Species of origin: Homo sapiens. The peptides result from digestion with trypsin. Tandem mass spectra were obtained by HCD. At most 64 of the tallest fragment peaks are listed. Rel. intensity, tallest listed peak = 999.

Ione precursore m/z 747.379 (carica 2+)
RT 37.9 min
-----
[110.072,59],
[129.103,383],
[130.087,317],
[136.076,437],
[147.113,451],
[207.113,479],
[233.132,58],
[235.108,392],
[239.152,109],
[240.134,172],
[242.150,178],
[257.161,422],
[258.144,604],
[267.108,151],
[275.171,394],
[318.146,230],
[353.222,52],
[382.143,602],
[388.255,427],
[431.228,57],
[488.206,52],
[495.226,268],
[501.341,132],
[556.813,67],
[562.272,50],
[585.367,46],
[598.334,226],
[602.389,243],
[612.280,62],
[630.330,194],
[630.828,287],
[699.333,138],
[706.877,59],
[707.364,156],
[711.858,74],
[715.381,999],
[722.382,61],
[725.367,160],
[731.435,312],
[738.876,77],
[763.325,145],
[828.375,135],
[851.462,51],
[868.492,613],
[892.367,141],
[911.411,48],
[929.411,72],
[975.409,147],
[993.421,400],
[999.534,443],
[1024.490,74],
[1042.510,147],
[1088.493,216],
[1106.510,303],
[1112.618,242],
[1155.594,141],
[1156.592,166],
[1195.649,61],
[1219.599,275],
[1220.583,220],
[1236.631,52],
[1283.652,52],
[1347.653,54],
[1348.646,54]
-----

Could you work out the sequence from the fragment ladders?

Neutral precursor mass: 1492.743 Da, from m/z 747.379 at charge 2+.

y series, read from the C-terminus, starting from water plus a proton (19.018):
y1 147.113: +128.095 = K
y2 275.171: +128.058 = Q
y3 388.255: +113.084 = L/I
y4 501.341: +113.086 = L/I
y5 602.389: +101.048 = T
y6 731.435: +129.046 = E
y7 868.492: +137.057 = H
y8 999.534: +131.042 = M
y9 1112.618: +113.084 = L/I
Subtract the last y ion from the whole peptide (MH+): 381.13 = an unread stretch

b series, reading in from the N-terminus, initial value a proton (1.007):
b2 235.108: +234.101 = a gap (could be A + Y, or F + S, or H + P, in either order)
b3 382.143: +147.035 = M(+15.99)
b4 495.226: +113.083 = L/I
b6 763.325: +268.099 = a gap (could be H + M, in either order)
b7 892.367: +129.042 = E
b8 993.421: +101.054 = T
b9 1106.510: +113.089 = L/I
b10 1219.599: +113.089 = L/I
b11 1347.653: +128.054 = Q
MH+ - H2O - last b ion: 128.09 = K

These singly charged ions give only part of the sequence: <gap 234.101>M(+15.99)LMHETLLQK. L stands for leucine or isoleucine, which have the same mass.

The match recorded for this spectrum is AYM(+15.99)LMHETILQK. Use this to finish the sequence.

The gap of 234.101 is AY, calculated 234.100.
Whole peptide: calculated 1492.742 Da, measured 1492.743.

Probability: 0.99
Peak assignments: 147.113 (y1) | 275.171 (y2) | 388.255 (y3) | 501.341 (y4) | 602.389 (y5) | 731.435 (y6) | 868.492 (y7) | 999.534 (y8) | 1112.618 (y9) | 556.813 (y9^2+) | 630.330 (y10^2+) | 711.858 (y11^2+) | 235.108 (b2) | 382.143 (b3) | 495.226 (b4) | 763.325 (b6) | 892.367 (b7) | 993.421 (b8) | 1106.510 (b9) | 1219.599 (b10) | 1347.653 (b11) | 129.103 (y1-18) | 130.087 (y1-17) | 257.161 (y2-18) | 258.144 (y2-17) | 585.367 (y5-17) | 851.462 (y7-17) | 1195.649 (y10-64) | 598.334 (y10-64^2+) | 318.146 (b3-64) | 431.228 (b4-64) | 562.272 (b5-64) | 699.333 (b6-64) | 828.375 (b7-64) | 975.409 (b8-18) | 488.206 (b8-18^2+) | 1042.510 (b9-64) | 1088.493 (b9-18) | 1155.594 (b10-64) | 1283.652 (b11-64) | 207.113 (a2) | 715.381 (precursor-64^2+) | 738.876 (precursor-17^2+) | 242.150 (internal-LQ) | 267.108 (internal-HE) | 110.072 (imm H) | 136.076 (imm Y) | 630.828 (y10^2+ isotope) | 1156.592 (b10-64 isotope) | 1348.646 (b11 isotope)